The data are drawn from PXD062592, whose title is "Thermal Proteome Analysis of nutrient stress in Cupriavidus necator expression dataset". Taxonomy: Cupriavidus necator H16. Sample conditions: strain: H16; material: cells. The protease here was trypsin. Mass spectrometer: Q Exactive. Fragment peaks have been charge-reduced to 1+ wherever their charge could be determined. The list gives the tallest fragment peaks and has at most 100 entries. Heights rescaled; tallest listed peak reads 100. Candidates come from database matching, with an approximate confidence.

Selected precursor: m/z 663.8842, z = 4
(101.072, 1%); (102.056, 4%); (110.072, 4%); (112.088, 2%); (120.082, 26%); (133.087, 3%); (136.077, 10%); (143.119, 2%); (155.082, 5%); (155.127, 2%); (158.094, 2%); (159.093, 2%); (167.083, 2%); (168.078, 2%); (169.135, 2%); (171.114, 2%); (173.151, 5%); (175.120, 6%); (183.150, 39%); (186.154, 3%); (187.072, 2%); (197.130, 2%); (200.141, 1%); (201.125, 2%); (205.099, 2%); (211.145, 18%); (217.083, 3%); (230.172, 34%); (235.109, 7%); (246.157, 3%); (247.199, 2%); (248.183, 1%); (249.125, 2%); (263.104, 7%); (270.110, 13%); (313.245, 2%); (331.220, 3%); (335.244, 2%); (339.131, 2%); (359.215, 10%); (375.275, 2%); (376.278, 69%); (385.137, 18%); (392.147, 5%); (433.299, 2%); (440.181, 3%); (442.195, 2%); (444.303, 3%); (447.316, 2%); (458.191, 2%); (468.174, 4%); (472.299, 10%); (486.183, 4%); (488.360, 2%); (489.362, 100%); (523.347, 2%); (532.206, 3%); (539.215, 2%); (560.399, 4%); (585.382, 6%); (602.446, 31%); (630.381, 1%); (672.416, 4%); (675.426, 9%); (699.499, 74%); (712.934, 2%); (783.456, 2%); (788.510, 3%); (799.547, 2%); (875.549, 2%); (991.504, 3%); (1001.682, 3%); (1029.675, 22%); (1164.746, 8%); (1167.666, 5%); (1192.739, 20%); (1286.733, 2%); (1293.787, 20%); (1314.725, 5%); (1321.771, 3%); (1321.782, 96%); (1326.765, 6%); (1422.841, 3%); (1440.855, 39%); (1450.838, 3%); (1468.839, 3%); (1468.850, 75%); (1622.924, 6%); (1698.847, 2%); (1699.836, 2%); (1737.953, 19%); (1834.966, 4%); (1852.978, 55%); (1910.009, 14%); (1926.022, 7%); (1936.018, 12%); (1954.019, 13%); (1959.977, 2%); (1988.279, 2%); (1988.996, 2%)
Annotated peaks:
- y1, 376.278
- y2, 489.362
- y3, 602.446
- y4, 699.499
- b1, 359.215
- b2, 472.299
- b3, 585.382
- b4, 672.416
- b5, 1029.675
- b6, 1192.739
- b7, 1321.782
- b8, 1468.850
- b9²⁺, 783.456
- b10, 1622.924
- b11, 1737.953
- b12, 1852.978
- b13, 1954.019
- y10-NH3, 1314.725
- b8-H2O, 1450.838
- b12-H2O, 1834.966
- b13-H2O, 1936.018
- a1, 331.220
- a2, 444.303
- a5, 1001.682
- a6, 1164.746
- a7, 1293.787
- a8, 1440.855
- a13, 1926.022
- parent²⁺, 1326.765
- internal-PG, 155.082
- internal-PI-CO, 183.150
- internal-LS, 201.125
- internal-PI, 211.145
- internal-DT, 217.083
- internal-PGD, 270.110
- internal-PGDD, 385.137
- internal-YEF, 440.181
- internal-PGDDT, 486.183
- imm(E), 102.056
- imm(F), 120.082
- imm(Y), 136.077
- cleaved tag, 230.172
Proposed sequence: [TMT6plex]-ELLSK[TMT6plex]YEFPGDDTPIIK[TMT6plex]
Est. probability: 99%
Mods: a TMT 6/10/11-plex tag on the N-terminus, a TMT 6/10/11-plex tag on K5 and a TMT 6/10/11-plex tag on K17; Elemental formula: C115[13C]12H201N22[15N]3O35; Monoisotopic mass: 2651.5031 Da; Explained intensity: 85%; From protein: Elongation factor Tu (tuf1, Q0K5Z9); Protein positions: 156-172; Measured neutral mass: 2651.508 Da; Order not fixed by the main ion series: none